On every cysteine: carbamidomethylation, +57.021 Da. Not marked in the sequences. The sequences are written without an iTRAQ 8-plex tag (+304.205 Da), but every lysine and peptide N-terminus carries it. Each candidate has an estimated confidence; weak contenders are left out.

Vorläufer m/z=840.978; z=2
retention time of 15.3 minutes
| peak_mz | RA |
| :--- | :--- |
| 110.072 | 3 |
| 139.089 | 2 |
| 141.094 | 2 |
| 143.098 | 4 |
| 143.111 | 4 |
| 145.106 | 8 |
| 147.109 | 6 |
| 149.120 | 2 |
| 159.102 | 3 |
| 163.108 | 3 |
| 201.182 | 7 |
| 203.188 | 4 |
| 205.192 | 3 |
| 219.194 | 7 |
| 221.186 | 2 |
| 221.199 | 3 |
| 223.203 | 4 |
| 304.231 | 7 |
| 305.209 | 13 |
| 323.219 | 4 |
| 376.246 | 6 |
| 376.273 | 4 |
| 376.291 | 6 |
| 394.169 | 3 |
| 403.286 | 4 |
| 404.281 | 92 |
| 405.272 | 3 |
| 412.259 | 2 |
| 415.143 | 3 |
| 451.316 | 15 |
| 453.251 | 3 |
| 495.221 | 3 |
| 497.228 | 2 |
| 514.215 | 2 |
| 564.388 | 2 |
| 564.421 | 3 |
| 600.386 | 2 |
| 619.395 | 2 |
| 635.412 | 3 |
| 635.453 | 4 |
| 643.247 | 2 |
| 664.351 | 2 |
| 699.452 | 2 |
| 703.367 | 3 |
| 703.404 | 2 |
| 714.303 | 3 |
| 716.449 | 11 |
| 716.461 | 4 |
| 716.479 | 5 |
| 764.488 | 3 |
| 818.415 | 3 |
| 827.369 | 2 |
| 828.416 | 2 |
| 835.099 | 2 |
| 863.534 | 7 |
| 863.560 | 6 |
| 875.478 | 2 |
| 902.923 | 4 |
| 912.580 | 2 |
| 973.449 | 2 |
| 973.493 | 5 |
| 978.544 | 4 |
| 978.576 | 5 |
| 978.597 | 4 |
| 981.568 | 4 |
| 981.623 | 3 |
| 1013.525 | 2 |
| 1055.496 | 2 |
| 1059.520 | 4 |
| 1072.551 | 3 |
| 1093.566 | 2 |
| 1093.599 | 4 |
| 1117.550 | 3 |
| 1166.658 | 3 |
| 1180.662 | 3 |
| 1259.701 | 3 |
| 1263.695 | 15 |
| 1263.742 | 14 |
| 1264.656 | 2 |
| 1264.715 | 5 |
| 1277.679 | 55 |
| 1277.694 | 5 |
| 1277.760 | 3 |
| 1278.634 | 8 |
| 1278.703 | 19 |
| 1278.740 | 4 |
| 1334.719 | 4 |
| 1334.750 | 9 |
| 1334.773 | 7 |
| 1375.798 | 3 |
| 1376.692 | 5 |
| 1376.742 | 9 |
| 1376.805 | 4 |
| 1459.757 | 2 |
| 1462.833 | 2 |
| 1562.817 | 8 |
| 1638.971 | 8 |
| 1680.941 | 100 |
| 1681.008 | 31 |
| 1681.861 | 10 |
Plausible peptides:
- VPSN(+0.98)DVEALK (confident)
Mods: deamidation on N4
Calculated mass: 1679.9555 Da
Backbone bonds with an ion: 7 of 9
Labelled peaks: 376.291 [a1]; 404.281 [b1]; 415.143 [int. PSN(+0.98)D]; 451.316 [y1]; 514.215 [int. PSN(+0.98)DV]; 703.404 [b4]; 764.488 [y4]; 818.415 [b5]; 863.560 [y5]; 978.576 [y6]; 1093.599 [y7]; 1117.550 [b8]; 1259.701 [y9-H2O]; 1277.694 [y9]

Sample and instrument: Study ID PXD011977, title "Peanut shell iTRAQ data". Sample source (organism): Arachis hypogaea. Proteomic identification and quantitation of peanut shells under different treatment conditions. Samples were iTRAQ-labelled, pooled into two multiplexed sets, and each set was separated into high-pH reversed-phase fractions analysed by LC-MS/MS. The sample: run type: fraction series; material: shell; extract: high-pH reversed-phase peptide fraction; itraq channels: mixed treatment conditions. Enzyme used for proteolysis: trypsin. Acquisition instrument: TripleTOF 5600.